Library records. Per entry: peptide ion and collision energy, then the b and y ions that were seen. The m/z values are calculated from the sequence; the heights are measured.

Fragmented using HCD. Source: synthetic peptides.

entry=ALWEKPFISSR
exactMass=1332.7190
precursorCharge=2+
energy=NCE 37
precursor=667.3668
| m/z | intensidad | asignación |
| ----- | ----- | ----- |
| 175.119 | 7.50 | y(1) |
| 185.128 | 7.50 | b(2) |
| 262.151 | 1.31 | y(2) |
| 349.183 | 6.02 | y(3) |
| 353.698 | 4.00 | y(6)++ |
| 371.208 | 7.04 | b(3) |
| 417.745 | 5.39 | y(7)++ |
| 462.267 | 4.11 | y(4) |
| 500.250 | 3.52 | b(4) |
| 575.306 | 5.11 | y(9)++ |
| 609.336 | 6.51 | y(5) |
| 631.848 | 1.70 | y(10)++ |
| 706.388 | 100.00 | y(6) |
| 834.483 | 27.15 | y(7) |
| 963.526 | 24.33 | y(8) |
| 1149.605 | 13.61 | y(9) |

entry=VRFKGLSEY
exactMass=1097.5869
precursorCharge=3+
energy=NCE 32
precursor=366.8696
| m/z | intensidad | asignación |
| ----- | ----- | ----- |
| 182.081 | 100.00 | y(1) |
| 202.126 | 3.38 | b(3)++ |
| 256.177 | 23.45 | b(2) |
| 351.227 | 9.10 | b(6)++ |
| 394.742 | 10.45 | b(7)++ |
| 403.245 | 16.28 | b(3) |
| 459.264 | 3.92 | b(8)++ |
| 531.340 | 23.84 | b(4) |
| 588.362 | 30.47 | b(5) |
| 701.446 | 12.07 | b(6) |

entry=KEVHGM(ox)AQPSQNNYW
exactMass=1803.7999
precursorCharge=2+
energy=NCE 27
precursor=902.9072
| m/z | intensidad | asignación |
| ----- | ----- | ----- |
| 205.097 | 4.97 | y(1) |
| 258.145 | 1.77 | b(2) |
| 357.213 | 11.22 | b(3) |
| 368.160 | 23.22 | y(2) |
| 449.216 | 0.95 | b(8)++ |
| 482.203 | 2.17 | y(3) |
| 494.272 | 27.83 | b(4) |
| 551.294 | 4.98 | b(5) |
| 605.288 | 5.55 | b(11)++ |
| 662.309 | 14.21 | b(12)++ |
| 698.329 | 8.73 | b(6) |
| 719.331 | 58.45 | b(13)++ |
| 724.305 | 3.76 | y(5) |
| 769.366 | 26.59 | b(7) |
| 800.862 | 99.32 | b(14)++ |
| 811.337 | 1.35 | y(6) |
| 897.425 | 100.00 | b(8) |
| 908.390 | 62.35 | y(7) |
| 994.477 | 3.56 | b(9) |
| 1036.448 | 3.27 | y(8) |
| 1081.510 | 5.55 | b(10) |
| 1107.485 | 3.33 | y(9) |
| 1209.568 | 11.76 | b(11) |
| 1254.521 | 1.19 | y(10) |
| 1311.542 | 1.73 | y(11) |
| 1323.611 | 5.27 | b(12) |
| 1437.654 | 3.70 | b(13) |
| 1448.601 | 2.51 | y(12) |

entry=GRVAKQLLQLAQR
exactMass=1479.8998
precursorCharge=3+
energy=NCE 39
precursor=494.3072
| m/z | intensidad | asignación |
| ----- | ----- | ----- |
| 175.119 | 95.21 | y(1) |
| 187.611 | 1.65 | y(3)++ |
| 214.130 | 27.44 | b(2) |
| 244.153 | 0.70 | y(4)++ |
| 256.669 | 9.04 | b(5)++ |
| 303.178 | 58.64 | y(2) |
| 313.198 | 18.46 | b(3) |
| 320.698 | 77.05 | b(6)++ |
| 364.724 | 0.62 | y(6)++ |
| 374.215 | 79.00 | y(3) |
| 377.240 | 48.88 | b(7)++ |
| 384.235 | 65.14 | b(4) |
| 433.782 | 6.01 | b(8)++ |
| 487.299 | 88.82 | y(4) |
| 497.811 | 1.47 | b(9)++ |
| 512.330 | 75.54 | b(5) |
| 554.353 | 1.07 | b(10)++ |
| 615.357 | 100.00 | y(5) |
| 640.389 | 27.00 | b(6) |
| 728.441 | 58.98 | y(6) |
| 753.473 | 12.40 | b(7) |
| 841.525 | 21.39 | y(7) |
| 866.557 | 3.37 | b(8) |
| 969.584 | 2.26 | y(8) |
| 994.616 | 1.11 | b(9) |

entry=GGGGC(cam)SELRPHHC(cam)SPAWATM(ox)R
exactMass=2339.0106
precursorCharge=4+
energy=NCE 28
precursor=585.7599
| m/z | intensidad | asignación |
| ----- | ----- | ----- |
| 115.050 | 21.35 | b(2) |
| 212.105 | 6.96 | y(3)++ |
| 247.623 | 7.86 | y(4)++ |
| 340.663 | 30.37 | y(5)++ |
| 423.202 | 39.26 | y(3) |
| 424.708 | 17.22 | y(7)++ |
| 494.239 | 65.67 | y(4) |
| 498.210 | 7.68 | b(14)+++ |
| 548.239 | 10.31 | y(9)++ |
| 579.280 | 13.92 | y(14)+++ |
| 651.305 | 16.52 | y(16)+++ |
| 680.318 | 50.49 | y(5) |
| 704.649 | 18.84 | y(17)+++ |
| 723.656 | 17.75 | y(18)+++ |
| 742.663 | 64.26 | y(19)+++ |
| 746.812 | 33.06 | b(14)++ |
| 751.356 | 14.64 | y(6) |
| 830.857 | 100.00 | b(16)++ |
| 848.408 | 11.75 | y(7) |
| 923.897 | 12.98 | b(17)++ |

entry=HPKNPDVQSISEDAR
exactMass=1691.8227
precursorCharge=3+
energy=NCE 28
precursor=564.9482
| m/z | intensidad | asignación |
| ----- | ----- | ----- |
| 175.119 | 44.02 | y(1) |
| 235.119 | 19.18 | b(2) |
| 246.156 | 52.05 | y(2) |
| 345.172 | 36.33 | b(6)++ |
| 345.674 | 10.50 | y(6)++ |
| 361.183 | 23.39 | y(3) |
| 394.706 | 19.63 | b(7)++ |
| 458.735 | 42.11 | b(8)++ |
| 490.226 | 25.81 | y(4) |
| 502.251 | 39.28 | b(9)++ |
| 502.754 | 13.96 | y(9)++ |
| 577.258 | 100.00 | y(5) |
| 689.337 | 31.76 | b(6) |
| 690.342 | 48.27 | y(6) |
| 724.344 | 19.02 | b(13)++ |
| 777.374 | 99.22 | y(7) |
| 778.389 | 79.83 | y(14)++ |
| 788.405 | 26.25 | b(7) |
| 905.432 | 30.57 | y(8) |

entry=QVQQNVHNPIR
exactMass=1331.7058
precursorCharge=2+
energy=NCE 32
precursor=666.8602
| m/z | intensidad | asignación |
| ----- | ----- | ----- |
| 175.119 | 38.01 | y(1) |
| 228.134 | 27.98 | b(2) |
| 318.682 | 4.84 | y(5)++ |
| 356.193 | 15.82 | b(3) |
| 385.256 | 78.61 | y(3) |
| 499.299 | 65.23 | y(4) |
| 553.297 | 17.57 | y(9)++ |
| 602.831 | 15.48 | y(10)++ |
| 636.358 | 79.10 | y(5) |
| 697.363 | 3.16 | b(6) |
| 735.426 | 33.20 | y(6) |
| 849.469 | 62.06 | y(7) |
| 977.528 | 70.70 | y(8) |
| 1105.586 | 100.00 | y(9) |

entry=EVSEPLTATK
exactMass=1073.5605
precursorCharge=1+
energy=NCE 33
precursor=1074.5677
| m/z | intensidad | asignación |
| ----- | ----- | ----- |
| 147.113 | 2.86 | y(1) |
| 229.118 | 5.18 | b(2) |
| 248.160 | 8.65 | y(2) |
| 316.150 | 3.27 | b(3) |
| 319.198 | 11.24 | y(3) |
| 420.245 | 35.86 | y(4) |
| 445.193 | 6.73 | b(4) |
| 533.329 | 2.68 | y(5) |
| 542.246 | 3.24 | b(5) |
| 630.382 | 100.00 | y(6) |
| 655.330 | 3.09 | b(6) |
| 756.377 | 4.78 | b(7) |
| 759.425 | 5.34 | y(7) |
| 827.415 | 4.34 | b(8) |
| 846.457 | 11.98 | y(8) |
| 928.462 | 1.58 | b(9) |
| 945.525 | 2.61 | y(9) |

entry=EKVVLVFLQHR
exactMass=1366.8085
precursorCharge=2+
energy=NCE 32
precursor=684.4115
| m/z | intensidad | asignación |
| ----- | ----- | ----- |
| 175.119 | 40.31 | y(1) |
| 258.145 | 30.79 | b(2) |
| 312.178 | 10.46 | y(2) |
| 357.213 | 59.77 | b(3) |
| 440.236 | 13.94 | y(3) |
| 456.282 | 19.71 | b(4) |
| 456.774 | 6.88 | y(7)++ |
| 506.309 | 4.71 | y(8)++ |
| 553.320 | 20.54 | y(4) |
| 555.843 | 4.78 | y(9)++ |
| 569.366 | 8.59 | b(5) |
| 619.890 | 2.98 | y(10)++ |
| 668.434 | 4.68 | b(6) |
| 700.389 | 72.07 | y(5) |
| 799.457 | 93.95 | y(6) |
| 912.541 | 95.90 | y(7) |
| 1011.610 | 100.00 | y(8) |
| 1110.678 | 53.47 | y(9) |

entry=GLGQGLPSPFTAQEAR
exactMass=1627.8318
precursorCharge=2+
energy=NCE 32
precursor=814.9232
| m/z | intensidad | asignación |
| ----- | ----- | ----- |
| 171.113 | 4.39 | b(2) |
| 175.119 | 1.63 | y(1) |
| 228.134 | 3.66 | b(3) |
| 246.156 | 2.57 | y(2) |
| 356.193 | 2.00 | b(4) |
| 375.199 | 0.99 | y(3) |
| 413.214 | 2.01 | b(5) |
| 460.235 | 3.00 | y(8)++ |
| 503.257 | 1.30 | y(4) |
| 503.751 | 0.65 | y(9)++ |
| 526.298 | 2.14 | b(6) |
| 552.278 | 2.23 | y(10)++ |
| 574.294 | 1.97 | y(5) |
| 608.820 | 0.75 | y(11)++ |
| 623.351 | 0.21 | b(7) |
| 675.342 | 2.69 | y(6) |
| 710.383 | 0.42 | b(8) |
| 822.410 | 0.88 | y(7) |
| 919.463 | 10.10 | y(8) |
| 1006.495 | 4.03 | y(9) |
| 1103.548 | 100.00 | y(10) |
| 1216.632 | 2.91 | y(11) |
| 1273.654 | 9.50 | y(12) |
| 1401.712 | 0.33 | y(13) |
| 1458.734 | 0.49 | y(14) |